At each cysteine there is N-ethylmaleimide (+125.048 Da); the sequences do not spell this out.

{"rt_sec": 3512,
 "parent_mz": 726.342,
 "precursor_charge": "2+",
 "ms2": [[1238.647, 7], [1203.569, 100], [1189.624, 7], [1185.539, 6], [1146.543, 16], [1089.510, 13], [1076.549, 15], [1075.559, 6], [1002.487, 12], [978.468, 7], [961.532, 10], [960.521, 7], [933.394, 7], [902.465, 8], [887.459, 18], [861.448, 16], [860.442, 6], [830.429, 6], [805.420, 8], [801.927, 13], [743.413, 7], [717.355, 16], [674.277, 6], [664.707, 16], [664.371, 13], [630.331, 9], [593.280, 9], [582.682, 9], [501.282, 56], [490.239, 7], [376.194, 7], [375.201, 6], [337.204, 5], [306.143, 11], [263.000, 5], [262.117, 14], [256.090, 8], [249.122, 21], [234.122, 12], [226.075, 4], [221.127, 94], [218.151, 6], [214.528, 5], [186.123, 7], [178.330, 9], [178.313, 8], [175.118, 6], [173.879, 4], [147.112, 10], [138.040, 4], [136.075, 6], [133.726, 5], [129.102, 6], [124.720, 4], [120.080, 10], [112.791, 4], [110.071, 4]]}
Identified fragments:
147.112 y1 +K
218.151 y2 +A
501.282 y4 +PW
630.331 y5 +E
743.413 y6 +L
830.429 y7 +S
887.459 y8 +G
1002.487 y9 +D
1089.510 y10 +S
1146.543 y11 +G
1203.569 y12 +G
249.122 b2 +TF
306.143 b3 +G
129.102 y1-H2O
1185.539 y12-H2O
593.280 y12-H2O++
933.394 b10-H2O
221.127 a2
262.117 int(FGG)
120.080 immonium F
Best match: TFGGSDGSLEPWAK [0.99]
Modifications: none; Monoisotopic mass: 1450.6729 Da; Share of listed intensity explained: 60%; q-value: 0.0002; Peptide ends: one end was not made by the enzyme

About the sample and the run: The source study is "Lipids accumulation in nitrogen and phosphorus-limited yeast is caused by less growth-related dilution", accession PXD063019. The study's record names Yarrowia lipolytica and Rhodotorula toruloides. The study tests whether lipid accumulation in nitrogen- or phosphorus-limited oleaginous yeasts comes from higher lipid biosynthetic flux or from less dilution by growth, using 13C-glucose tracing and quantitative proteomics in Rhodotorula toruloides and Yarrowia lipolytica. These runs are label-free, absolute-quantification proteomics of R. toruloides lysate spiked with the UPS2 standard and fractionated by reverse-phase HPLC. Conditions of this sample: strain: IFO0880; material: cells; method: label-free data-dependent acquisition, Orbitrap Fusion Lumos. Proteins were digested with trypsin. Fragmentation by HCD.